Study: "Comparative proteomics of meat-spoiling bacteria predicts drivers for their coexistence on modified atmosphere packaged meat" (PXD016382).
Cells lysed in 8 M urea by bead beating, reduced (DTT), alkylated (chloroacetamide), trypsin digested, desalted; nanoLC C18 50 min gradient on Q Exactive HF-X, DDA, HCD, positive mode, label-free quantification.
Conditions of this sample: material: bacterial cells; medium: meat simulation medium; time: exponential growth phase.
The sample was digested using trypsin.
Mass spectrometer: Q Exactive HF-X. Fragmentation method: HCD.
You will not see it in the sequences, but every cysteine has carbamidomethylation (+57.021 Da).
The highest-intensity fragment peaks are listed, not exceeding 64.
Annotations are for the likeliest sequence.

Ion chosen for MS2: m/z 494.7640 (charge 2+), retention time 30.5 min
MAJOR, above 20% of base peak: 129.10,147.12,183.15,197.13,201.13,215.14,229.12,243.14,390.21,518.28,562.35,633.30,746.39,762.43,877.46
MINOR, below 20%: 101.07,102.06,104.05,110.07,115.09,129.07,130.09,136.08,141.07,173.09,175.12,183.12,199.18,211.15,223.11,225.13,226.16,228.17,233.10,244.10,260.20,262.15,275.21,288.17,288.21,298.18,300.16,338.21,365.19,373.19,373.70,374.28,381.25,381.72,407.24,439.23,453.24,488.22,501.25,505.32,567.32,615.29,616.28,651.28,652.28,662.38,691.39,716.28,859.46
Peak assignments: 175.12: y1 +R | 262.15: y2 +S | 390.21: y3 +Q | 518.28: y4 +Q | 633.30: y5 +D | 746.39: y6 +L | 373.70: y6^2+ | 243.14: b2 +EL | 373.19: y3-17 | 501.25: y4-17 | 615.29: y5-18 | 616.28: y5-17 | 365.19: y6-17^2+ | 225.13: b2-18 | 338.21: b3-18 | 453.24: b4-18 | 102.06: a1 | 215.14: a2 | 201.13: int. LD-28 | 229.12: int. LD | 244.10: int. DQ | 101.07: immonium Q
Hits:
* ELLDQQSR	firm
Modified residues: none; Error: +15.1 ppm; Bond coverage: 6 of 7; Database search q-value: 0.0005; Organism: Carnobacterium divergens; Order not shown by the fragments: E1-L2